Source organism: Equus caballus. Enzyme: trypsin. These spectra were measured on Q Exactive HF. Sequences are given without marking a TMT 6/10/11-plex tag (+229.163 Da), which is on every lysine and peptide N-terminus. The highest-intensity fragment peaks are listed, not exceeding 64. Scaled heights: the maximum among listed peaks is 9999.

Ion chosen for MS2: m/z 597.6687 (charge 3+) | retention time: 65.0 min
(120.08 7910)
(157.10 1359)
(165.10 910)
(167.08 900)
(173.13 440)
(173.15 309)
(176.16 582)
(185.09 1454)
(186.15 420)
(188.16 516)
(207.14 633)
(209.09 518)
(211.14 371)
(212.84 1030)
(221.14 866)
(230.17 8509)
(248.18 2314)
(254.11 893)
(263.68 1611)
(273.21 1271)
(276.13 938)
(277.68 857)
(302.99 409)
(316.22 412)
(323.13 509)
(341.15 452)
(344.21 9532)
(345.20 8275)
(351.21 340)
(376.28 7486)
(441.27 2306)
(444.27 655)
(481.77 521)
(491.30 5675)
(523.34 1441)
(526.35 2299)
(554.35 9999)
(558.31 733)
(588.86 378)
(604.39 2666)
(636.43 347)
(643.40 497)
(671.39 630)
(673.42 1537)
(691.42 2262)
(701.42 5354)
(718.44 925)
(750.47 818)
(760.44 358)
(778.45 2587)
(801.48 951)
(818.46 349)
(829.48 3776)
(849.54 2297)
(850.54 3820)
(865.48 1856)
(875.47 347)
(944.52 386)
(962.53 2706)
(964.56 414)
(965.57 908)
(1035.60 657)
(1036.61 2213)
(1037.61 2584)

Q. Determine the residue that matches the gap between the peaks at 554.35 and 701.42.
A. Subtraction gives 147.07, which matches the residue mass of phenylalanine (F) (147.07).

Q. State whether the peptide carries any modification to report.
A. No, nothing to report.

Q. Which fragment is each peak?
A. {"120.08": "imm F", "157.10": "internal PS-CO", "167.08": "internal PS-H2O", "185.09": "internal PS", "211.14": "internal PL", "230.17": "cleaved tag", "276.13": "internal FQ", "316.22": "a1", "344.21": "b1", "376.28": "y1", "441.27": "b2", "481.77": "y7++", "491.30": "y2", "526.35": "a3", "554.35": "b3", "604.39": "y3", "673.42": "a4", "691.42": "y4", "701.42": "b4", "760.44": "y5-H2O", "778.45": "y5", "801.48": "a5", "829.48": "b5", "865.48": "y6", "944.52": "y7-H2O", "962.53": "y7"}

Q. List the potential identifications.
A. NPLFQPSSSLDK [0.99]

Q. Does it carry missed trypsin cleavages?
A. No missed sites.

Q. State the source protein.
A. Hydroxyacyl-coenzyme A dehydrogenase, mitochondrial (HADH, A0A9L0SG04), residues 264 to 275 (shared; other genes: 1).